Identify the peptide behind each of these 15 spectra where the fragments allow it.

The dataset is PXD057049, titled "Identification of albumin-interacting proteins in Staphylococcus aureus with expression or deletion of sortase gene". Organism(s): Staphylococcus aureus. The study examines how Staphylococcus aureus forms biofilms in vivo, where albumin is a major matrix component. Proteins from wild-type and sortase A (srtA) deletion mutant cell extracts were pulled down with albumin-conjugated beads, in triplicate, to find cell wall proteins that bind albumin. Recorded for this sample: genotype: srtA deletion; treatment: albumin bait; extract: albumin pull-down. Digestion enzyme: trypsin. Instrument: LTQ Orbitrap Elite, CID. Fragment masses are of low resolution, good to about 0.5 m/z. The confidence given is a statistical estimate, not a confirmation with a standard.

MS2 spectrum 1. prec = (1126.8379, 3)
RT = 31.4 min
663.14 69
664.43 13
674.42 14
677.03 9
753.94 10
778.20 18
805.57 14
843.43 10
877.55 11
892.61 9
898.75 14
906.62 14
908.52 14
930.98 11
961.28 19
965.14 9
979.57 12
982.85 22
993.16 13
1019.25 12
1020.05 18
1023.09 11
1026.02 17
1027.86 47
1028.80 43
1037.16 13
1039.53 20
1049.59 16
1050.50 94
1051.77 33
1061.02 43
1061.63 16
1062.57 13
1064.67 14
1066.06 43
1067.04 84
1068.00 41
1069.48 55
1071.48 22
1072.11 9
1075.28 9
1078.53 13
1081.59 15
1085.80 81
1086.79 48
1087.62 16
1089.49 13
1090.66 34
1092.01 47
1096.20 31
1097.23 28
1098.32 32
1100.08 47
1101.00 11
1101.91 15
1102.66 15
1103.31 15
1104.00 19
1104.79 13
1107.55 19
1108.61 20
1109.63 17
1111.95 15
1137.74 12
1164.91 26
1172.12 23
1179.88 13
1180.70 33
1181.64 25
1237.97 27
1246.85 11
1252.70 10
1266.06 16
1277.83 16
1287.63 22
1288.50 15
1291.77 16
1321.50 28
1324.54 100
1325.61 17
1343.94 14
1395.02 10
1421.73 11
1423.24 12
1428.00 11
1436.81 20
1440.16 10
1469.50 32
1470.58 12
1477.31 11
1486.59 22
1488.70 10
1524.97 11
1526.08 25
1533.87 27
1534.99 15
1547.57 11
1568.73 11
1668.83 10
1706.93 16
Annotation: no ion series assigned
Call: not identified
Observed mass: 3377.492 Da

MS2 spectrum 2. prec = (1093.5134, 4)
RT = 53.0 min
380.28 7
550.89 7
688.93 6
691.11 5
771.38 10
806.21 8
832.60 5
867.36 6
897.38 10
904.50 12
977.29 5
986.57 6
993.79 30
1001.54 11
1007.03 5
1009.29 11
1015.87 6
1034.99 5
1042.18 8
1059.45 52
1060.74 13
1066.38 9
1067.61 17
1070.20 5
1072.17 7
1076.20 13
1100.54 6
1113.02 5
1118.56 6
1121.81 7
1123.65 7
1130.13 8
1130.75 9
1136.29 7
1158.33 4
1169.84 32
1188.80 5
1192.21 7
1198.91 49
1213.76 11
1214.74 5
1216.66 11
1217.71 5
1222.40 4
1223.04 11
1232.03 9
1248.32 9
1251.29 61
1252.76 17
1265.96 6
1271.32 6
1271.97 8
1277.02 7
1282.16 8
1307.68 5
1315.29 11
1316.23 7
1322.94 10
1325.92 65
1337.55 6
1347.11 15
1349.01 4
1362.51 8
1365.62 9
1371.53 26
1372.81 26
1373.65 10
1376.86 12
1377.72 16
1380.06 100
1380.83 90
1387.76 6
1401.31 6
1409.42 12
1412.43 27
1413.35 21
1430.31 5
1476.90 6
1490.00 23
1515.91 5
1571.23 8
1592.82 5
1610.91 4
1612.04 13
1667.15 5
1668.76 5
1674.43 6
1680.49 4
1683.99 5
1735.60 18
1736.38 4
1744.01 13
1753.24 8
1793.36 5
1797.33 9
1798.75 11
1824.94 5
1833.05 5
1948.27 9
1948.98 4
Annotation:
1001.54 y9+
1130.75 y10+ +E
832.60 y14++
1169.84 y20++
1251.29 y21++ +Y
1315.29 y22++ +K
1683.99 y28++
1797.33 y30++ +PE
1380.06 y34+++
1412.43 y35+++ +P
1118.56 b9+
1248.32 b31+++
1409.42 b35+++
1100.54 b9-H2O+
1376.86 b34+++ or b11-H2O+
1798.75 b29-H2O++ or b29-NH3++
Call: HPYFYAPELLYYANKYNGVFQEC(+71.04)C(+57.02)QAEDKGAC(+57.02)LLPK (confidence 0.55)
Observed mass: 4370.024 Da

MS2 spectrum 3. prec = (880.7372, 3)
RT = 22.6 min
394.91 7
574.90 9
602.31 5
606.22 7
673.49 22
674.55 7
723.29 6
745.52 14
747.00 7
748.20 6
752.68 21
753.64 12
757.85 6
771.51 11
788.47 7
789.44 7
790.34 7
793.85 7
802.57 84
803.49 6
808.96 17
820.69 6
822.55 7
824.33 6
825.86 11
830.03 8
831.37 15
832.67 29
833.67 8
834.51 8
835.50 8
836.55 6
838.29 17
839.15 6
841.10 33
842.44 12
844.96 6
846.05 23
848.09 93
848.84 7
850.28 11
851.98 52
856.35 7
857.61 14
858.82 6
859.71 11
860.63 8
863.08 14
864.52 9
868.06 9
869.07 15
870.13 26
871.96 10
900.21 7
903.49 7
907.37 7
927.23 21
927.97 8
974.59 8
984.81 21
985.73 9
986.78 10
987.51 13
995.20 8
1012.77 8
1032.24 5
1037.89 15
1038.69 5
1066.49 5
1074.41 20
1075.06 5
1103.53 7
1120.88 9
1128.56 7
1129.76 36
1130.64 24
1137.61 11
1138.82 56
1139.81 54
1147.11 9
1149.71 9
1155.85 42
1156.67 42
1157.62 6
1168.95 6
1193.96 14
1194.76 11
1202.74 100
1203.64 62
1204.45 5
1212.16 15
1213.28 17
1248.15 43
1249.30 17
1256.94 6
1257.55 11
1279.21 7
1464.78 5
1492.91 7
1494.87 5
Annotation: no ion series assigned
Call: no peptide assigned
Observed mass: 2639.190 Da

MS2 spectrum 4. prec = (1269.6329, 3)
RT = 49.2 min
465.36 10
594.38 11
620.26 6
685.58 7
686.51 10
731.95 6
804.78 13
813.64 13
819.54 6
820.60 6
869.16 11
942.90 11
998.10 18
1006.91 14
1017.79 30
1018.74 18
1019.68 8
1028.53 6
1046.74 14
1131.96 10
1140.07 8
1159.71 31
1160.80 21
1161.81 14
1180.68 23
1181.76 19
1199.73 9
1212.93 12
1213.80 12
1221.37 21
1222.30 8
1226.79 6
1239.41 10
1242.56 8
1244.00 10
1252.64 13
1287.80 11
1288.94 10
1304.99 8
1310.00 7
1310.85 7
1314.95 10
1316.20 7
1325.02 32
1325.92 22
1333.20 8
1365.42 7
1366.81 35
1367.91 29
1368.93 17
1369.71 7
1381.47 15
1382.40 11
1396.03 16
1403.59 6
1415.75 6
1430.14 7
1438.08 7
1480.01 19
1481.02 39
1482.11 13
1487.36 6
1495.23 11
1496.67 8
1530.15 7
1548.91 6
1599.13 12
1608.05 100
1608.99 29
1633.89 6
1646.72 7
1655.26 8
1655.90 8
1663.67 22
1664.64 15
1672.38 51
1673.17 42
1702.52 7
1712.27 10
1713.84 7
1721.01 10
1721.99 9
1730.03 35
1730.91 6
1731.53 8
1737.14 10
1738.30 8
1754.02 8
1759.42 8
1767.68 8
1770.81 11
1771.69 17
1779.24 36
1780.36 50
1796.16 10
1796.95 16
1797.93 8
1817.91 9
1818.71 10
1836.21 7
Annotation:
685.58 y6+
813.64 y7+ +Q
1017.79 y9+ +GF
1180.68 y10+ +Y
1310.00 y11+ +E
1366.81 y12+ +G
1480.01 y13+ +L
1608.05 y14+ +K
804.78 y14++
1737.14 y15+ +E
869.16 y15++
942.90 y16++ +F
1006.91 y17++ +Q
1325.02 y22++
1381.47 y23++ +I
1438.08 y24++ +L
1495.23 y25++ +N
1779.24 y30++
465.36 b4+
594.38 b5+ +E
819.54 b7+ +PQ
1046.74 b9+ +NL
1159.71 b10+ +I
1287.80 b11+ +K
1221.37 b20++
1396.03 b23++ +GEY
1767.68 b30++
1018.74 y9+ isotope
1160.80 b10+ isotope
1181.76 y10+ isotope
1288.94 b11+ isotope
1310.85 y11+ isotope
1367.91 y12+ isotope
1608.99 y14+ isotope
1738.30 y15+ isotope
Call: HLVDEPQNLIKQNC(+47.98)DQFEKLGEYGFQNALIVR (confidence 0.85)
Modifications: trioxidation on C14 | Calculated mass: 3805.8734 Da | Bonds covered: 20 of 31 | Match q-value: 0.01 | Organism: Bos taurus | Observed mass: 3805.877 Da

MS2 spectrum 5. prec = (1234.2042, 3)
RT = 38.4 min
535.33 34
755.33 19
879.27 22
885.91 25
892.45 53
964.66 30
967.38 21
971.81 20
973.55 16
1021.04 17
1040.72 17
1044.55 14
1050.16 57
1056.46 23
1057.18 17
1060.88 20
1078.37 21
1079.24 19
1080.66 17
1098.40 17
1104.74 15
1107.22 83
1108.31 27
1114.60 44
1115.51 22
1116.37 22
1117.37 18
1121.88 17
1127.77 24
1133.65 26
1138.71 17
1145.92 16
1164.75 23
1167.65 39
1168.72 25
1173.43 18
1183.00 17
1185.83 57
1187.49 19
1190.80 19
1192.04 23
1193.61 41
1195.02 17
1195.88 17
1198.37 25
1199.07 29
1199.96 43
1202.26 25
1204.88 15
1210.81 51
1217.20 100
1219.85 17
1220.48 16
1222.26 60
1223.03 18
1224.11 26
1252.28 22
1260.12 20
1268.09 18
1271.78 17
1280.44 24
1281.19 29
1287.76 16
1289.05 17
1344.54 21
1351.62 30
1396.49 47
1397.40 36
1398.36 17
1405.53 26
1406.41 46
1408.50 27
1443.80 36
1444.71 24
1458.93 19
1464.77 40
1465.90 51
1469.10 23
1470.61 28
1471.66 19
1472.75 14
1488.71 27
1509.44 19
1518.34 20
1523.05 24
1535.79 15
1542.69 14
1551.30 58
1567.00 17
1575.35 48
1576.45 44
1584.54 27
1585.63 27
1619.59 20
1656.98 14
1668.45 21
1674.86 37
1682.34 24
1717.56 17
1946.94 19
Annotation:
535.33 y5+
892.45 y8+ +NQD
1167.65 y10+ +C(+57.02)D
1443.80 y12+ +YI
971.81 y17++
1107.22 y19++ +DR
1164.75 y20++ +D
1199.96 y21++ +A
1351.62 y23++ +E(+14.02)C(+57.02)
1408.50 y24++ +L
1464.77 y25++ +L
1619.59 y28++ +HGD
1488.71 b12+
973.55 b16++
1210.81 b20++
1405.53 b23++ +IC(+57.02)D
1185.83 b30+++
755.33 b6-H2O+
1470.61 b12-H2O+
964.66 b16-H2O++
1021.04 b17-H2O++
1202.26 b20-H2O++
1056.46 b26+++ or b18-H2O++
1280.44 y22++ or y11+
1168.72 y10+ isotope
1444.71 y12+ isotope
1471.66 b12-H2O+ isotope
Call: E(+14.02)C(+57.02)C(+57.02)HGDLLE(+14.02)C(+57.02)ADDRADLAKYIC(+57.02)DNQDTISSK (confidence 0.25) / EC(+57.02)C(+57.02)HGD(+14.02)LLE(+14.02)C(+57.02)ADDRADLAKYIC(+57.02)DNQDTISSK (confidence 0.10)
Observed mass: 3699.591 Da

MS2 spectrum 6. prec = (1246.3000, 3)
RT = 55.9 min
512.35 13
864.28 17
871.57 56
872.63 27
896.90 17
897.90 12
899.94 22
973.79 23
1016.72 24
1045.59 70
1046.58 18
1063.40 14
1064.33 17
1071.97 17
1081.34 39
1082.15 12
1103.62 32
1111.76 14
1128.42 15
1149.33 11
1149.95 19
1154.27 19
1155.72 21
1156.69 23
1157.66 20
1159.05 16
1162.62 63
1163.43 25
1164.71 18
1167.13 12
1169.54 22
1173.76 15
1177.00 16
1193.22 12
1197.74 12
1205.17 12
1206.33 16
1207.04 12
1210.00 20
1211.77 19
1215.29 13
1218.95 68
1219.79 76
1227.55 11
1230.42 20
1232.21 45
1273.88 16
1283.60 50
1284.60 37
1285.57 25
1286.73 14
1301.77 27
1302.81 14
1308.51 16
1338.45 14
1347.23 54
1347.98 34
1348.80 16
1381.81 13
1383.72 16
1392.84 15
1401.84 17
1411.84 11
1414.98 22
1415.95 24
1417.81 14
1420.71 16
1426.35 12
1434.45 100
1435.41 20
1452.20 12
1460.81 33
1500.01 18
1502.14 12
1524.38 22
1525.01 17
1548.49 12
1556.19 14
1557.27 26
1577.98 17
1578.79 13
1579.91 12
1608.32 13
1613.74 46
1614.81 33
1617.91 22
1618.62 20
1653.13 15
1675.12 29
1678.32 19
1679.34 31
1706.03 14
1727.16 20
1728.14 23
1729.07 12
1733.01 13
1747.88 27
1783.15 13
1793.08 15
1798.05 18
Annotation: no ion series assigned
Call: unidentified
Observed mass: 3735.878 Da

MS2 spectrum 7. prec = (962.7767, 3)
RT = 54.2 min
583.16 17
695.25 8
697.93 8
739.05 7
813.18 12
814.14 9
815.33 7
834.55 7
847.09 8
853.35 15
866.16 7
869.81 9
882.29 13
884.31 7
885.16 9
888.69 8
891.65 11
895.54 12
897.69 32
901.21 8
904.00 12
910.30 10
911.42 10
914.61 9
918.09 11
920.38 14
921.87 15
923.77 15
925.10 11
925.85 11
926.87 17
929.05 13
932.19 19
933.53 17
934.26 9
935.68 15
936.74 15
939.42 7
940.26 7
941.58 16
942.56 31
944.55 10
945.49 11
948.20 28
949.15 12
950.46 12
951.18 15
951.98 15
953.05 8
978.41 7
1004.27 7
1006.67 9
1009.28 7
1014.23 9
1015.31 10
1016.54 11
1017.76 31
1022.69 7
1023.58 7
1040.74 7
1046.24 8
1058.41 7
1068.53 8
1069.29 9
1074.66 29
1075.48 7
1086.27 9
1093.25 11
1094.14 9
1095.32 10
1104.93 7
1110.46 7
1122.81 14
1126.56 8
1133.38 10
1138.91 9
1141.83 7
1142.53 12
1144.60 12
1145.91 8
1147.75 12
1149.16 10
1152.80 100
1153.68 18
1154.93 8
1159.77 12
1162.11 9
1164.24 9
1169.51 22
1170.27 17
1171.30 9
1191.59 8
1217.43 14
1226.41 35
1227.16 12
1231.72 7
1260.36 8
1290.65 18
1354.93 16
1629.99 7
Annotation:
583.16 y4+
853.35 y7+ +NGV
1016.54 y8+ +Y
1144.60 y9+ +K
885.16 y14++
941.58 y15++ +L
1231.72 b10+
697.93 b11++ +Y
1017.76 b16++
1074.66 b17++ +N
1152.80 b19++ +GV
1226.41 b20++ +F
1354.93 b22++ +QE
897.69 b22-H2O+++
Call: HPYFYAPELLYYANKYNGVFQEC(+57.02) (confidence 0.99)
Modifications: carbamidomethylation on C23 | Calculated mass: 2885.3159 Da | Bonds covered: 11 of 22 | Organism: Bos taurus | Observed mass: 2885.308 Da

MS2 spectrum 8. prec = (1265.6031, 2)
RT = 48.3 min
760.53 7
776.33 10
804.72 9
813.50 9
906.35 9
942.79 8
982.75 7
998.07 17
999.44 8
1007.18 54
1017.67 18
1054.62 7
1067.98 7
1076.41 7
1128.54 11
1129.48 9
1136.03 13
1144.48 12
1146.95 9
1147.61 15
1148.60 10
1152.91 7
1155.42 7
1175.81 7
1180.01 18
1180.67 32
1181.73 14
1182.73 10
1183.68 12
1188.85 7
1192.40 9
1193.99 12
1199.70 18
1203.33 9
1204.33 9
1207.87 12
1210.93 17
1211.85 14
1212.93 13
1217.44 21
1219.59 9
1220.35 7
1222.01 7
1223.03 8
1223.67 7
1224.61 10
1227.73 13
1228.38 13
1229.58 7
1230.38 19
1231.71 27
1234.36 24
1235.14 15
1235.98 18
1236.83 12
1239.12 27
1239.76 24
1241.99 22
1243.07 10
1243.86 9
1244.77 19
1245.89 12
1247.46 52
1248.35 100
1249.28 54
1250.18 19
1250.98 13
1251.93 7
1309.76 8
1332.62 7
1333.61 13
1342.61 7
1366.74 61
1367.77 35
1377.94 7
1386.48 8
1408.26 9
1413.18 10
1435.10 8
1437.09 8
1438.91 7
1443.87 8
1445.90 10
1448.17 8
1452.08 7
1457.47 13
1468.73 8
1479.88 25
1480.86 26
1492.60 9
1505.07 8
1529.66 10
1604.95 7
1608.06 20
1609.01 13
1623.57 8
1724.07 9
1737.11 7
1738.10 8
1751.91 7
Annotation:
813.50 y7+
1017.67 y9+ +GF
1180.67 y10+ +Y
1309.76 y11+ +E
1366.74 y12+ +G
1479.88 y13+ +L
1608.06 y14+ +K
804.72 y14++
1737.11 y15+ +E
1007.18 y17++ +Q(+0.98)F
776.33 b6-H2O+
906.35 b7-NH3+
1147.61 b9-NH3+
1332.62 b11-H2O+
1333.61 b11-NH3+
1148.60 b9-NH3+ isotope
1181.73 y10+ isotope
1367.77 y12+ isotope
1480.86 y13+ isotope
1609.01 y14+ isotope
1738.10 y15+ isotope
Call: QNC(+57.02)DQ(+0.98)FEKLGEYGFQNALIVR (confidence 0.80) / QN(+0.98)C(+57.02)DQFEKLGEYGFQNALIVR (confidence 0.15)
Organism: Bos taurus | Observed mass: 2529.192 Da

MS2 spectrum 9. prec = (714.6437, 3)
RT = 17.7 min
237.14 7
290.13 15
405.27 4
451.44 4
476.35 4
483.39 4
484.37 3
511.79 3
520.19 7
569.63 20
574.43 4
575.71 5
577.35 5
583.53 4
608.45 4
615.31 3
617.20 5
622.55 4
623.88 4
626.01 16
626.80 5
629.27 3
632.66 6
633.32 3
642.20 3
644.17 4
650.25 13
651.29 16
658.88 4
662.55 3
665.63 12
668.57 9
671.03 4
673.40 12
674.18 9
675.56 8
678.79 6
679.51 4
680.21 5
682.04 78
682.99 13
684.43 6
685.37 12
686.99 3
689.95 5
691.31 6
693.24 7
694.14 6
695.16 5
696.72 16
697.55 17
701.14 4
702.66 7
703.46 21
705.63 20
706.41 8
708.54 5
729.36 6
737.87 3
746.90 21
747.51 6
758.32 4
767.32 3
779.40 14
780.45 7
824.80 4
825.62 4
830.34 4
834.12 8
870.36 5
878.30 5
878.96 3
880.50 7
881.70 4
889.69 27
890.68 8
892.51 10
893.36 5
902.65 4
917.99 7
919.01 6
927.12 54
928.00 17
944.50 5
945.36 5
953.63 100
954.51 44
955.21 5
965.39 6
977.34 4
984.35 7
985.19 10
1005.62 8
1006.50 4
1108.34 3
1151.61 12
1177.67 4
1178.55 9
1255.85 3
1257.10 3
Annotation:
290.13 y2+ +DR
650.25 y5+ +C(+57.02)AD(+14.02)
779.40 y6+ +E
892.51 y7+ +L
1005.62 y8+ +L
1177.67 y10+ +GD
889.69 y14++
953.63 y15++ +K
237.14 b2+ +VH
668.57 b5+ +KE(+14.02)C(+57.02)
965.39 b7+ +C(+57.02)H
626.01 b10++ +GDL
746.90 b12++ +LE
927.12 b15++ +C(+57.02)AD(+14.02)
651.29 b5-NH3+
673.40 b11-H2O++
569.63 b9++ or b14-H2O+++
682.04 y16+++ or b11++
780.45 y6+ isotope
893.36 y7+ isotope
1006.50 y8+ isotope
Call: VHKE(+14.02)C(+57.02)C(+57.02)HGDLLEC(+57.02)AD(+14.02)DR (confidence 0.80) / VHK(+14.02)EC(+57.02)C(+57.02)HGDLLEC(+57.02)AD(+14.02)DR (confidence 0.05)
Organism: Bos taurus | Observed mass: 2140.909 Da

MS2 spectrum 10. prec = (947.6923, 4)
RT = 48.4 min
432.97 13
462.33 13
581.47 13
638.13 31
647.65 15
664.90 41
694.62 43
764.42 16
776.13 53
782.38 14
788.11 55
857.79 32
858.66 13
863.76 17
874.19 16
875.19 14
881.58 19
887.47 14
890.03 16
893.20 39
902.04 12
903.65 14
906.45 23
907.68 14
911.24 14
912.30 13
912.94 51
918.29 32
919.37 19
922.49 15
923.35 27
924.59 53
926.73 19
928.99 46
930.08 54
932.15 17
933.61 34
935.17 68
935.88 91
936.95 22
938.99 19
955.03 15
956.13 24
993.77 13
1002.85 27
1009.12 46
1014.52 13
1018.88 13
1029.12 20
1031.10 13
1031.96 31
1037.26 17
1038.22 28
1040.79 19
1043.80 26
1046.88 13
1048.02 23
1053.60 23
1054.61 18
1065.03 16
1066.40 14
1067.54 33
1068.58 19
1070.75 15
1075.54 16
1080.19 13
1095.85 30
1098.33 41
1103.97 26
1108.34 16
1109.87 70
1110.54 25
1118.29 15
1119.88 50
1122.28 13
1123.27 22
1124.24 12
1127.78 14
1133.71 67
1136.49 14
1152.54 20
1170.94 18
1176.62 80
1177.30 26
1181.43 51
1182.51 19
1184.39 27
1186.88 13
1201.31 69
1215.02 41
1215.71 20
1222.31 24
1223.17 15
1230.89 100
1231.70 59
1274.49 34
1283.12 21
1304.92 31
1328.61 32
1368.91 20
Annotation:
462.33 y4+
764.42 y6+ +C(+71.04)Q
1181.43 y9+ +QEC(+57.02)
1328.61 y10+ +F
664.90 y10++
881.58 y14++
1038.22 y17++ +ANK
1119.88 y18++ +Y
1201.31 y19++ +Y
432.97 b6++
581.47 b9++ +APE
1274.49 b10+ +L
638.13 b10++
694.62 b11++ +L
776.13 b12++ +Y
893.20 b14++ +YA
1095.85 b17++ +NKY
1152.54 b18++ +N
1230.89 b20++ +GV
1009.12 b24+++
1182.51 y9+ isotope
Call: RHPYFYAPELLYYANKYNGVFQEC(+57.02)C(+71.04)QAEDK (confidence 0.85)
Modifications: carbamidomethylation on C24 and propionamide on C25 | Calculated mass: 3786.7235 Da | Bonds covered: 14 of 29 | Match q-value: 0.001 | Organism: Bos taurus | Observed mass: 3786.740 Da

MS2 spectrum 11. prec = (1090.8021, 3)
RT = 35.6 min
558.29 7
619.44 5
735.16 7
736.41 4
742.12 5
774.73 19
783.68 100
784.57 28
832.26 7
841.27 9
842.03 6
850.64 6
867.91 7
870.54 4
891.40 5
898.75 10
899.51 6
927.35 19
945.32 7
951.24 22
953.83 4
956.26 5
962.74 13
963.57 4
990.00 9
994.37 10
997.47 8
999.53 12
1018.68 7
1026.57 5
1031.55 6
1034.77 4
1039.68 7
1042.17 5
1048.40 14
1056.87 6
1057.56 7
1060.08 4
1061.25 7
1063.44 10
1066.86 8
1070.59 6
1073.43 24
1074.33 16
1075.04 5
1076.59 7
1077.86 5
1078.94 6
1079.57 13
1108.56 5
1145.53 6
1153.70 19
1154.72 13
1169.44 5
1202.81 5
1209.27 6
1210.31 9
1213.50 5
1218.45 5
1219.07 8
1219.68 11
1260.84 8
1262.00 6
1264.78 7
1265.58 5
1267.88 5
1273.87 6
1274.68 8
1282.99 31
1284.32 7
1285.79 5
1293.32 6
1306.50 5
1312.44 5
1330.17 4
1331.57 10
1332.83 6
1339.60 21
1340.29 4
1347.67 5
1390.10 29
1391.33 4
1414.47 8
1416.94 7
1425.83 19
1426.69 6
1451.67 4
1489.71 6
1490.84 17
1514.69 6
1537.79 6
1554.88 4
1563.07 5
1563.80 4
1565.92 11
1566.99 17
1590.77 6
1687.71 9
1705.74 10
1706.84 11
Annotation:
850.64 y7+
1331.57 y11+
1565.92 y13+ +PH
783.68 y13++
898.75 y15++ +DD
962.74 y16++ +K
1073.43 y18++ +C(+47.98)A
1153.70 y19++ +C(+57.02)
1282.99 y21++ +EE
1390.10 y23++ +TL
1489.71 y25++ +EA
1705.74 b14+
1687.71 b14-H2O+
841.27 y14++ or b21+++
1706.84 b14+ isotope
Call: EYEATLEEC(+57.02)C(+47.98)AKDDPHAC(+57.02)YSTVFDKLK (confidence 0.85)
Modifications: carbamidomethylation on C9, trioxidation on C10 and carbamidomethylation on C18 | Calculated mass: 3269.3839 Da | Bonds covered: 10 of 26 | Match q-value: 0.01 | Organism: Bos taurus | Observed mass: 3269.384 Da

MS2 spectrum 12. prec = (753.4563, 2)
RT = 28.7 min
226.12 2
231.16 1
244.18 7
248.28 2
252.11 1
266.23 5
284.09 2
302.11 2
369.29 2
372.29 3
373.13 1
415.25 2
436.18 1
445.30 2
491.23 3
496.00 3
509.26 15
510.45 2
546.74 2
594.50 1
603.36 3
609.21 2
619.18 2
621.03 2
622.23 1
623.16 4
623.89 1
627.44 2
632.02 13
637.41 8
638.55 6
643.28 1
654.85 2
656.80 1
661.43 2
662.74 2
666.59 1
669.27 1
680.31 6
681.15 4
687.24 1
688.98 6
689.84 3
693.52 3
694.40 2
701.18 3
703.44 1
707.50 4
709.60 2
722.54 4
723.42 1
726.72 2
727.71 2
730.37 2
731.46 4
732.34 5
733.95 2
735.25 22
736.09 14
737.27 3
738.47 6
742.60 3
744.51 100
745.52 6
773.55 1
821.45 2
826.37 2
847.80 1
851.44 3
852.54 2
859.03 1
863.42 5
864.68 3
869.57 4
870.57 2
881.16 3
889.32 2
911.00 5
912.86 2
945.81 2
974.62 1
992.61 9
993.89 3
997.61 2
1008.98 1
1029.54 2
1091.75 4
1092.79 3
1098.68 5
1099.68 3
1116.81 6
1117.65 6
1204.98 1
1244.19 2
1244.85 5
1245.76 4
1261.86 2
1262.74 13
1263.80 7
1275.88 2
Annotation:
244.18 y2+ +PK
372.29 y3+ +K
509.26 y4+ +H
637.41 y5+ +K
992.61 y8+ +ELL
1091.75 y9+ +V
1275.88 y11+ +AL
688.98 y12++ +T
869.57 b8+
997.61 b9+ +K
1262.74 b11+ +HK
632.02 b11++
226.12 y2-H2O+
491.23 y4-H2O+
738.47 b7-H2O+
851.44 b8-H2O+
744.51 parent-H2O++
510.45 y4+ isotope
870.57 b8+ isotope
1092.79 y9+ isotope
1263.80 b11+ isotope
Call: Q(+0.98)TALVELLKHKPK (confidence 0.99)
Modifications: deamidation on Q1 | Calculated mass: 1504.8977 Da | Bonds covered: 8 of 12 | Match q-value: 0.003 | Organism: Bos taurus | Observed mass: 1504.898 Da

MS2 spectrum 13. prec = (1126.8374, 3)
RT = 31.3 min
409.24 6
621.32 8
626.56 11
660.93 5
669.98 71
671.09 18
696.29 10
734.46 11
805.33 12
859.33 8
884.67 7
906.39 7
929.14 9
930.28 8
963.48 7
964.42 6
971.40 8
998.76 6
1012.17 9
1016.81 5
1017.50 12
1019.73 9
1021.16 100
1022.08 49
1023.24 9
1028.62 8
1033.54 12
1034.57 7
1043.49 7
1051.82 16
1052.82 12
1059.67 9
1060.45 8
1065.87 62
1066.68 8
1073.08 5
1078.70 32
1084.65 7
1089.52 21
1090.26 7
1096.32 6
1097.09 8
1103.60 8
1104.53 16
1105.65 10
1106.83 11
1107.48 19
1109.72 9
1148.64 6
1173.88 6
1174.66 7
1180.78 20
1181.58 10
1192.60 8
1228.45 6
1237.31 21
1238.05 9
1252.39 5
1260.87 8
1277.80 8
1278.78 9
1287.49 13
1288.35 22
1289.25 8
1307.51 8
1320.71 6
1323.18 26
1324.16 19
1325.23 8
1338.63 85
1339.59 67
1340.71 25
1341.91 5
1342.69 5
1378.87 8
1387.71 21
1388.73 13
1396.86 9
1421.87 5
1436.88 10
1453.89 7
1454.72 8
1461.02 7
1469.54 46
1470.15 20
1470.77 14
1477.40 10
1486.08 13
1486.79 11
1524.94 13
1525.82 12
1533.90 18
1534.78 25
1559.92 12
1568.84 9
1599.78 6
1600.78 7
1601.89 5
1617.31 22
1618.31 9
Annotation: no ion series assigned
Call: no confident match
Observed mass: 3377.490 Da

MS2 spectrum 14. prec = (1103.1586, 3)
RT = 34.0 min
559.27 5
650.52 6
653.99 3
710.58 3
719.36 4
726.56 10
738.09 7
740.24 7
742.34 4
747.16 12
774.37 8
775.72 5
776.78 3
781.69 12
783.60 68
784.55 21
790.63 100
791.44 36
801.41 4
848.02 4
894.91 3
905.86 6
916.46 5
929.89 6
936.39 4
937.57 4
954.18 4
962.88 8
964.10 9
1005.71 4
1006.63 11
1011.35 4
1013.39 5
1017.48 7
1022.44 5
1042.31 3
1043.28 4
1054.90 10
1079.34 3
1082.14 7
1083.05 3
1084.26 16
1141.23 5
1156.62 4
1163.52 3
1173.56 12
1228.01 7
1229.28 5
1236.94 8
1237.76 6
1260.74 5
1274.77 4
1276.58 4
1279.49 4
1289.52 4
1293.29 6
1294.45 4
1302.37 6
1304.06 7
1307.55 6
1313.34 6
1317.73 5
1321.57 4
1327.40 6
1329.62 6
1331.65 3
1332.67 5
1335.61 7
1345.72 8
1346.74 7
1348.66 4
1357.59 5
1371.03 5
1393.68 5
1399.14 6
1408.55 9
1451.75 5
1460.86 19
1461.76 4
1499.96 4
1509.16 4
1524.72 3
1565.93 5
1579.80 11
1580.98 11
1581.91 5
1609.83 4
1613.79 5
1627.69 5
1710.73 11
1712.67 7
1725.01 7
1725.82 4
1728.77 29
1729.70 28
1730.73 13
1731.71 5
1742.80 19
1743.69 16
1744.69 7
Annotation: no ion series assigned
Call: no peptide assigned
Observed mass: 3306.454 Da

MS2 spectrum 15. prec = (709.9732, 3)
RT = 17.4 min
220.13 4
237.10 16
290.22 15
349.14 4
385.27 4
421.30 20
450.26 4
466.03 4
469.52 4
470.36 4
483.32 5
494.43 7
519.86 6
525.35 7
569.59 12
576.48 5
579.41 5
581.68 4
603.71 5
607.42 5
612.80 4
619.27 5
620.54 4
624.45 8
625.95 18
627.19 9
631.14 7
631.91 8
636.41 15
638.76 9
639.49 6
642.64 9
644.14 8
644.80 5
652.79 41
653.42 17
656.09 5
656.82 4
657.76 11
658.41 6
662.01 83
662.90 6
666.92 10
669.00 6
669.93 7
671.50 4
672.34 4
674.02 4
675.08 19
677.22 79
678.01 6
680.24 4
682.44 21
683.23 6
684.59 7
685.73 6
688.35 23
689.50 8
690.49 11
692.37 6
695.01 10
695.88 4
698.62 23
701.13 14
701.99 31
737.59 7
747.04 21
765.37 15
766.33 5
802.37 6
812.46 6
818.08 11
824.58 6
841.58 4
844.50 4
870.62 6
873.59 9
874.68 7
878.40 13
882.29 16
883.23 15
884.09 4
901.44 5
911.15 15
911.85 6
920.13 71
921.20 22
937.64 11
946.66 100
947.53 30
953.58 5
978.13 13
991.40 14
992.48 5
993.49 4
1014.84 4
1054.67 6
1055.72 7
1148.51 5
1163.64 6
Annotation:
290.22 y2+ +DR
765.37 y6+
878.40 y7+ +L
991.40 y8+ +L
1163.64 y10+ +GD
882.29 y14++
946.66 y15++ +K
677.22 y16+++ +H
237.10 b2+ +VH
494.43 b4+ +KE
569.59 b9++
625.95 b10++ +L
682.44 b11++ +L
747.04 b12++ +E
920.13 b15++ +C(+57.02)AD
873.59 y14-H2O++
911.15 b15-H2O++
636.41 y5+ or b5-H2O+
818.08 y13++ or b13-H2O++
766.33 y6+ isotope
992.48 y8+ isotope
Call: VHKEC(+57.02)C(+71.04)HGDLLEC(+57.02)ADDR (confidence 0.70)
Observed mass: 2126.898 Da